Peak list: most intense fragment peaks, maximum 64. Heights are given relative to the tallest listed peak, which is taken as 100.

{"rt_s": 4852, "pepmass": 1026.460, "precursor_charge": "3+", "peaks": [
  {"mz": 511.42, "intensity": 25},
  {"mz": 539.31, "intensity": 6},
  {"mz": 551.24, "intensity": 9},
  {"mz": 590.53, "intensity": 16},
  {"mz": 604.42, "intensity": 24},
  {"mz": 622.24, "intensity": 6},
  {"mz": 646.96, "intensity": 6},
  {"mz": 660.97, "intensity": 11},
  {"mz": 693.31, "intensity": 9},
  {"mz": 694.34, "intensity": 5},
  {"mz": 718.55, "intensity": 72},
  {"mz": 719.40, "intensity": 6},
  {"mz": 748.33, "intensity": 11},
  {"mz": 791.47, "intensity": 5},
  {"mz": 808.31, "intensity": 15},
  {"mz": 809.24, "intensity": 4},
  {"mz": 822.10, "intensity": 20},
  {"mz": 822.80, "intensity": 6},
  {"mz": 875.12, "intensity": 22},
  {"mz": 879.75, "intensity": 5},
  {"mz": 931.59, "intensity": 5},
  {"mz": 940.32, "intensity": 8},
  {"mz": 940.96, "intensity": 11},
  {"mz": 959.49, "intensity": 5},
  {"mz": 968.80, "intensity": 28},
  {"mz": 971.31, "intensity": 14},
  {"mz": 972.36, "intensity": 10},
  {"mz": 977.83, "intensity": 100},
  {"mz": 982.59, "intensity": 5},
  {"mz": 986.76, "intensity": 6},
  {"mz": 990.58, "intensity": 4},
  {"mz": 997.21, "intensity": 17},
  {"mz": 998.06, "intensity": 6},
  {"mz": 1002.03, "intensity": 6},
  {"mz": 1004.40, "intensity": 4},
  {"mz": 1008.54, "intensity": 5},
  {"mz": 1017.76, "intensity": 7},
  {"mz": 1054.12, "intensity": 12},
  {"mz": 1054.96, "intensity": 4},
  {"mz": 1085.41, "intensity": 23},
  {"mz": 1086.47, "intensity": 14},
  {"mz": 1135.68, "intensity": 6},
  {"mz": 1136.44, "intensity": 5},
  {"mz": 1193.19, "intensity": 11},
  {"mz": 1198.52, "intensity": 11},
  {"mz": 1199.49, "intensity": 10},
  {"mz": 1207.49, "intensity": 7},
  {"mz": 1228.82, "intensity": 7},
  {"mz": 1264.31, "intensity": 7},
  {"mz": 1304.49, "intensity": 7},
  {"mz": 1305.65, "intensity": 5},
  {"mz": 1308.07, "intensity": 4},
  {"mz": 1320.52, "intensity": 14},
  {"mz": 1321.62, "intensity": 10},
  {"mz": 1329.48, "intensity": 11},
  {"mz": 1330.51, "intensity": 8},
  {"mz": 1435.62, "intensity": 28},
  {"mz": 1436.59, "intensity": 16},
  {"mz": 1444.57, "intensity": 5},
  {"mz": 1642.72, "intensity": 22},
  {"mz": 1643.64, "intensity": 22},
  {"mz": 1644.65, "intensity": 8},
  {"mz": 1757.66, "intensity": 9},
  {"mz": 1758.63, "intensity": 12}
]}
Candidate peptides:
* (tmtpro)-YAHDDDWIDPTDMLNYDAASGTMR	0.99
Mods: a TMTpro tag on the N-terminus | Molecular formula: C126[13C]7H194N32[15N]2O46S2 | Theoretical neutral mass: 3076.3503 Da | Matched intensity: 64% | Protein match: Chloride channel CLIC-like protein 1 (CLCC1, Q96S66) | Residues: 17-40 | Taxon: Homo sapiens | Precursor neutral mass: 3076.358 Da | Cleavage: one end was not made by the enzyme
Fragment annotation: 551.24 (y5), 622.24 (y6 +A), 693.31 (y7 +A), 808.31 (y8 +D), 971.31 (y9 +Y), 1085.41 (y10 +N), 1198.52 (y11 +L), 1329.48 (y12 +M), 1444.57 (y13 +D), 1642.72 (y15 +PT), 822.10 (y15 2+), 1757.66 (y16 +D), 539.31 (b2 +(tmtpro)-YA), 791.47 (b4 +HD), 511.42 (b6 2+ +DD), 1207.49 (b7 +W), 604.42 (b7 2+), 1320.52 (b8 +I), 660.97 (b8 2+), 1435.62 (b9 +D), 718.55 (b9 2+), 875.12 (b12 2+ +PTD), 940.32 (b13 2+ +M), 997.21 (b14 2+ +L), 1054.12 (b15 2+ +N), 1193.19 (b17 2+ +YD), 1308.07 (b20 2+ +AAS), 931.59 (b13-H2O 2+), 694.34 (y7 iso1), 809.24 (y8 iso1), 972.36 (y9 iso1), 1199.49 (y11 iso1), 1321.62 (b8 iso1), 1330.51 (y12 iso1), 1436.59 (b9 iso1), 1643.64 (y15 iso1), 1758.63 (y16 iso1)

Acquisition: Sample source (organism): Homo sapiens. Sample details: strain: neuroblastoma cell line expressing inducible ALK-BirA*; material: cells; extract: streptavidin pull-down of biotinylated proteins. Cleavage enzyme: trypsin. Tandem mass spectra were obtained on Orbitrap Fusion Lumos by means of CID fragmentation. Expect fragment mass errors of up to 0.5 m/z.